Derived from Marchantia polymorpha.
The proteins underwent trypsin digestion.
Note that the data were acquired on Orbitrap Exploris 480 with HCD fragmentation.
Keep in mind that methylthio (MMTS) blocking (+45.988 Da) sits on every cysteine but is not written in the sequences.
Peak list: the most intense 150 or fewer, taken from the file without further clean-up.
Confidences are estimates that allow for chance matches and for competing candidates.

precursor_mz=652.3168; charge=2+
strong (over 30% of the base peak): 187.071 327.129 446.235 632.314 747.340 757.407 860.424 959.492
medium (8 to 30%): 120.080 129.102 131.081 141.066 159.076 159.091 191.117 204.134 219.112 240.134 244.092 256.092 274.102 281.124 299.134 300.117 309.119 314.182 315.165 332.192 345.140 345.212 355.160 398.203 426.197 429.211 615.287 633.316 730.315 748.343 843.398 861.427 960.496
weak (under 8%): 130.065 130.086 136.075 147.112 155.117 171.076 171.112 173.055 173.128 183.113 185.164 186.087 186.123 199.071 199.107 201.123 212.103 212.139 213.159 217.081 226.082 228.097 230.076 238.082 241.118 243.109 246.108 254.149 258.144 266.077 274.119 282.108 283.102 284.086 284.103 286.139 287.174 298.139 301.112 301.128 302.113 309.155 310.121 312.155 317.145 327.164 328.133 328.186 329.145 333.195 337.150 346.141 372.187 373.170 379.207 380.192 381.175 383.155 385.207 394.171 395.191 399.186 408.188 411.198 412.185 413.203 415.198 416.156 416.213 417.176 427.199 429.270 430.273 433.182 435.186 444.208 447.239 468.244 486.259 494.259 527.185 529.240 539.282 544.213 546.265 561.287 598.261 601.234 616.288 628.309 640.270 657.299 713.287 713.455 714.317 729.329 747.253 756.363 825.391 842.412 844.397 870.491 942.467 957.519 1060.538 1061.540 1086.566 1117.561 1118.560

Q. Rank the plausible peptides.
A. ADGTVIDWNQGK
Match probability: 99%

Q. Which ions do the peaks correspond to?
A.
* 129.102 = y1-H2O
* 130.086 = y1-NH3
* 147.112 = y1
* 159.076 = a2
* 159.091 = immonium W
* 173.055 = DG internal
* 173.128 = TV-CO internal
* 183.113 = TV-H2O internal
* 185.164 = VI-CO internal
* 186.087 = QG internal
* 186.123 = y2-H2O
* 187.071 = b2
* 201.123 = TV internal
* 204.134 = y2
* 213.159 = VI internal
* 226.082 = b3-H2O
* 240.134 = GTV-H2O internal
* 243.109 = NQ internal
* 244.092 = b3
* 256.092 = DGT-H2O internal
* 258.144 = GTV internal
* 274.102 = DGT internal
* 274.119 = DW-CO internal
* 301.128 = WN internal
* 302.113 = DW internal
* 314.182 = y3-H2O
* 315.165 = y3-NH3
* 317.145 = a4
* 327.129 = b4-H2O
* 328.133 = b4-H2O+i
* 328.186 = VID internal
* 332.192 = y3
* 333.195 = y3+i
* 345.140 = b4
* 346.141 = b4+i
* 373.170 = DGTV internal
* 415.198 = IDW internal
* 416.156 = DWN internal
* 416.213 = a5
* 426.197 = b5-H2O
* 427.199 = b5-H2O+i
* 429.211 = y4-NH3
* 444.208 = b5
* 446.235 = y4
* 447.239 = y4+i
* 529.240 = IDWN internal
* 539.282 = b6-H2O
* 544.213 = DWNQ internal
* 615.287 = y5-NH3
* 616.288 = y5-NH3+i
* 632.314 = y5
* 633.316 = y5+i
* 729.329 = y6-H2O
* 730.315 = y6-NH3
* 747.340 = y6
* 748.343 = y6+i
* 842.412 = y7-H2O
* 843.398 = y7-NH3
* 844.397 = y7-NH3+i
* 860.424 = y7
* 861.427 = y7+i
* 942.467 = y8-NH3
* 959.492 = y8
* 960.496 = y8+i
* 1060.538 = y9
* 1061.540 = y9+i
* 1117.561 = y10
* 1118.560 = y10+i

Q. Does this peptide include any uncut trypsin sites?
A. Count: 0.

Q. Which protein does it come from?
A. Nucleosome assembly protein (Mp_6g17990, A0AAF6BT83), residues 228 to 239 (other genes whose proteins hold it: 1).

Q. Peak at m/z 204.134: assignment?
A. The peak at m/z 204.134 is the ion y2, which here means the last 2 residues (GK), charge 1+.

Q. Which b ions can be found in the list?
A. b2, b3, b4 and b5.